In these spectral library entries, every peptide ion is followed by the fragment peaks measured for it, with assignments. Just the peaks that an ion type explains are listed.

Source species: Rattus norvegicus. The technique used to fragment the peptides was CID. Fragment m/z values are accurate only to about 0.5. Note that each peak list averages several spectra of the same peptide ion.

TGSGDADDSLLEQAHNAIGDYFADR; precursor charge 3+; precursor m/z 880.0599
671.40: 36 <y5>
786.30: 25 <y6>
804.20: 52 <y14++>
825.40: 12 <y7-H2O>
842.10: 21 <b17++>
843.30: 67 <y7>
860.60: 66 <y15++>
956.50: 33 <y8>
957.50: 21 <y8 isotope>
960.80: 50 <y17++>
984.60: 19 <b20++>
1018.20: 55 <y18++>
1027.60: 26 <y9>
1075.60: 100 <y19++>
1111.20: 94 <y20++>
1141.60: 12 <y10>
1168.60: 37 <y21++>
1197.30: 53 <y22++>
1240.90: 34 <y23++>
Confidence: 0.99

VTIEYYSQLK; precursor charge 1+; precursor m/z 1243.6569
475.30: 36 <y4>
476.30: 7 <y4 isotope>
588.20: 15 <b5-H2O>
606.10: 11 <b5>
638.20: 41 <y5>
639.30: 9 <y5 isotope>
751.20: 30 <b6-H2O>
752.30: 11 <b6-H2O isotope>
769.30: 10 <b6>
770.40: 5 <b6 isotope>
801.40: 73 <y6>
802.30: 23 <y6 isotope>
838.30: 13 <b7-H2O>
930.40: 25 <y7>
931.40: 11 <y7 isotope>
966.30: 44 <b8-H2O>
967.40: 16 <b8-H2O isotope>
984.30: 19 <b8>
985.40: 7 <b8 isotope>
1043.50: 18 <y8>
1044.40: 8 <y8 isotope>
1079.30: 40 <b9-H2O>
1080.50: 16 <b9-H2O isotope>
1097.40: 25 <b9>
1098.40: 14 <b9 isotope>
1225.50: 100 <parent-H2O>
Confidence: 0.99